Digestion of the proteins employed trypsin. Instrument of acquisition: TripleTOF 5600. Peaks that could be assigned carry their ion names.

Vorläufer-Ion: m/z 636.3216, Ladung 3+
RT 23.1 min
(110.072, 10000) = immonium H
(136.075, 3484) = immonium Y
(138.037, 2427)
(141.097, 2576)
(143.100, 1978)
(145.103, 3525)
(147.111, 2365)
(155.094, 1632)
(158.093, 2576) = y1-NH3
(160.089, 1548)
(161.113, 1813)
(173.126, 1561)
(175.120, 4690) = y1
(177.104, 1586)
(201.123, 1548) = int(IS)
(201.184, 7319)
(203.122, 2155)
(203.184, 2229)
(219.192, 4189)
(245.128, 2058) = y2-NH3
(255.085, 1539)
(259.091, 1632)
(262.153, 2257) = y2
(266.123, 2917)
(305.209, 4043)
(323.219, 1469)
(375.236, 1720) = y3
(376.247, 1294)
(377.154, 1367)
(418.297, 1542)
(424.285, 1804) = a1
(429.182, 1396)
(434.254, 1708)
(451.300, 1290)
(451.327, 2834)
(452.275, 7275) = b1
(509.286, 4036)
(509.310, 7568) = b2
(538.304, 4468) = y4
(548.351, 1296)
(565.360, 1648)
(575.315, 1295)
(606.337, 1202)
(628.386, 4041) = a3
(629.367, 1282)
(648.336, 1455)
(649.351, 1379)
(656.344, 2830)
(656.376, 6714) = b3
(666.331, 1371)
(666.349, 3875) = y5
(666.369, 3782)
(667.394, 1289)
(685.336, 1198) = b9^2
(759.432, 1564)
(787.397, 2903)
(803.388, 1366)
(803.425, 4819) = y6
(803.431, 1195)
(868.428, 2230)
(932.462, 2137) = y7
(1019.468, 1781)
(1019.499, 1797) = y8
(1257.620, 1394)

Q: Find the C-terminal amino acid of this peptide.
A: Residue: arginine (R).

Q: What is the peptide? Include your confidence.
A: (+304.21)-FGFMTSEHQYISR, probability 0.99

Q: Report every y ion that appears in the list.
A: y1, y2, y3, y4, y5, y6, y7 and y8.

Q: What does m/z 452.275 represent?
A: m/z 452.275, ion b1, the first residue (F), charge 1+.